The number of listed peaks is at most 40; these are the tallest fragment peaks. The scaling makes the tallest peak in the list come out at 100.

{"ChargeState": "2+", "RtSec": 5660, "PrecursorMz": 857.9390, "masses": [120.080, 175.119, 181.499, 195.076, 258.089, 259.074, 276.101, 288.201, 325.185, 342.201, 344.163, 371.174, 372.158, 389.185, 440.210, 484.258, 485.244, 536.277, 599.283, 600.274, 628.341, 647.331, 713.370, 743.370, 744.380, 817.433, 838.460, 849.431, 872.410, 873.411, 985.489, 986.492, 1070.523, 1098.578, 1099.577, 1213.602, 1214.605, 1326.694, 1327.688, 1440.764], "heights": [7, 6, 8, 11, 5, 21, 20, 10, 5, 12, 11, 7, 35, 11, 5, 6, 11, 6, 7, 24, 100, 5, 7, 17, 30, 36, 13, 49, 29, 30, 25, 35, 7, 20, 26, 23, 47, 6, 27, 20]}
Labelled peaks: y_1+ = 175.119 | y_2+ = 288.201 | y_5+ = 628.341 | y_6+ = 743.370 | y_7+ = 872.410 | y_8+ = 985.489 | y_9+ = 1098.578 | y_10+ = 1213.602 | y_11+ = 1326.694 | b_2+ = 276.101 | b_3+ = 389.185 | b_2-H2O+ = 258.089 | b_2-NH3+ = 259.074 | b_3-CH4SO+ = 325.185 | b_3-H2O+ = 371.174 | b_3-NH3+ = 372.158 | b_4-H2O+ = 484.258 | b_4-NH3+ = 485.244 | b_5-H2O+ = 599.283 | b_5-NH3+ = 600.274 | p-NH3++ = 849.431 | int(LLD) = 342.201 | y_7+ isotope = 873.411 | y_9+ isotope = 1099.577
Best hit: QM[+15.9949]LLDLLEDPNEIR
Probability correct: 99%
PTMs: oxidation on M2
Chemical formula: C73H123N19O26S
Theoretical neutral mass: 1713.8607 Da
Precursor error: +1.6 ppm
Explained intensity: 65%
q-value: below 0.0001
Species: Pisum sativum
Stretches of unproven order: Q1-M2, P10-E12

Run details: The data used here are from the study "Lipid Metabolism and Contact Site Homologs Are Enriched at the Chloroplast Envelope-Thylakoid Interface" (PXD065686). Biological source: Lathyrus oleraceus. Proteins were subjected to digestion with trypsin. Measurements were performed with Orbitrap Eclipse as the instrument.